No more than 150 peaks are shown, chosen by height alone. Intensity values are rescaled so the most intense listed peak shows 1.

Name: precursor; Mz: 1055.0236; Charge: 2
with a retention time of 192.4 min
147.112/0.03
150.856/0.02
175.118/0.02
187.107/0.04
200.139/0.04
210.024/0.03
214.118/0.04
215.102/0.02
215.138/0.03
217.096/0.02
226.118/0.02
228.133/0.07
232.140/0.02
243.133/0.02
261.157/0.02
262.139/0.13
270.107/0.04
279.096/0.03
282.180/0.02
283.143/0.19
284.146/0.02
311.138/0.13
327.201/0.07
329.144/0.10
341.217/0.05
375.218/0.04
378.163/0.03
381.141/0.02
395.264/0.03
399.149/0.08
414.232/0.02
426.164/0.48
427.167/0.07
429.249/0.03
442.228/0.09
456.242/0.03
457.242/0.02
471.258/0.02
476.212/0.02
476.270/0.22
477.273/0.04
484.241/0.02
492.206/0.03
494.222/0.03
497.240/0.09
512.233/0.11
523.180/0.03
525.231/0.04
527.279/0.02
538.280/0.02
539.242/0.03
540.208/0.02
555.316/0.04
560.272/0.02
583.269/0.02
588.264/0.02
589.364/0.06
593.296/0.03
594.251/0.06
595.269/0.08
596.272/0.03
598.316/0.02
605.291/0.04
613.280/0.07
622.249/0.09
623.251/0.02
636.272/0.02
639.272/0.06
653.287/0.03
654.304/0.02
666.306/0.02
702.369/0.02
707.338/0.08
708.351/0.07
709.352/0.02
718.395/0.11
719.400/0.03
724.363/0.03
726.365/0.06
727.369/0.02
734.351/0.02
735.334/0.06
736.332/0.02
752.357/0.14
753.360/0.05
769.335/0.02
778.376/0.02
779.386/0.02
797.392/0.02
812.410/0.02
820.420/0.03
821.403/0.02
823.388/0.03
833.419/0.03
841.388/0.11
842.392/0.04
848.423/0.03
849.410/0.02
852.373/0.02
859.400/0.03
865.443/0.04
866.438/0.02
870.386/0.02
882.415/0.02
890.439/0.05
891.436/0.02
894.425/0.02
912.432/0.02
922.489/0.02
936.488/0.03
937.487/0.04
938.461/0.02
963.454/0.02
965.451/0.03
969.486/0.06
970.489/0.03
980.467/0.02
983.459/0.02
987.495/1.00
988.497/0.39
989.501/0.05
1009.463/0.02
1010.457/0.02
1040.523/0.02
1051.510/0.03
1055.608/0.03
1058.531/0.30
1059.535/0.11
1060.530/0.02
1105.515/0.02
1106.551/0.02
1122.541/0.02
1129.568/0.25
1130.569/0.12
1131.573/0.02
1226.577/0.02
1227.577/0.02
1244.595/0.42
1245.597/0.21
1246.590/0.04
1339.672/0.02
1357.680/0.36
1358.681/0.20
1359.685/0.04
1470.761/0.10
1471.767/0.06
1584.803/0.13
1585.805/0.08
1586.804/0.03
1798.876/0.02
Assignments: y1 +K 147.112, y2 +D 262.139, y3 +I 375.218, y4 +T 476.270, y6 +EI 718.395, y7 +D 833.419, y8 +G 890.439, y9 +P 987.495, y10 +A 1058.531, y11 +A 1129.568, y12 +D 1244.595, y13 +L 1357.680, y14 +L 1470.761, y15 +N 1584.803, b2 +FY 311.138, b3 +D 426.164, b4 +V 525.231, b5 +N 639.272, b6 +L 752.357, b7 +L 865.443, b8 +D 980.467, b9 +A 1051.510, b10 +A 1122.541, y9-H2O 969.486, y10-H2O 1040.523, y12-H2O 1226.577, y12-NH3 1227.577, y13-H2O 1339.672, b5-NH3 622.249, b6-H2O 734.351, b6-NH3 735.334, b10-NH3 1105.515, a2 283.143, a4 497.240, a6 724.363, internal-DV-CO 187.107, internal-NL-CO 200.139, internal-VN 214.118, internal-DV 215.102, internal-IT 215.138, internal-APG 226.118, internal-NL 228.133, internal-EI 243.133, internal-PGD 270.107, internal-YD 279.096, internal-VNL 327.201, internal-DVN 329.144, internal-NLL 341.217, internal-YDV 378.163, internal-PGDE 399.149, internal-DVNL 442.228, internal-NLLD 456.242, internal-YDVN 492.206, internal-PGDEI 512.233, internal-PGDEIT 613.280, a2 isotope 284.146, b3 isotope 427.167, internal-NLLD isotope 457.242, y4 isotope 477.273, b5-NH3 isotope 623.251, y6 isotope 719.400, b6-NH3 isotope 736.332, b6 isotope 753.360, y8 isotope 891.436, y9-H2O isotope 970.489, y9 isotope 988.497, y9 2nd isotope 989.501, y10 isotope 1059.535, y10 2nd isotope 1060.530, y11 isotope 1130.569, y11 2nd isotope 1131.573, y12 isotope 1245.597, y12 2nd isotope 1246.590, y13 isotope 1358.681, y13 2nd isotope 1359.685, y14 isotope 1471.767, y15 isotope 1585.805, y15 2nd isotope 1586.804
First choice: FYDVNLLDAAPGDEITIDK - 0.99
Mods: none
Formula: C95H145N21O33
Observed mass: 2108.033 Da

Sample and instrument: Taxonomy: Phormidium sp. OSCR. Cell pellets lysed in SDT buffer with bead beating and heating; FASP tryptic digestion; nanoLC on 50 cm PepMap C18 column, 260 min gradient, Q Exactive Plus Orbitrap; 13C/12C of peptides by Calis-p. The sample: material: cell pellet; treatment: 13C-bicarbonate (2% 13C); setting: stirred photobioreactor, 16:8 h light:dark. Proteins were digested with trypsin. Ions fragmented via HCD.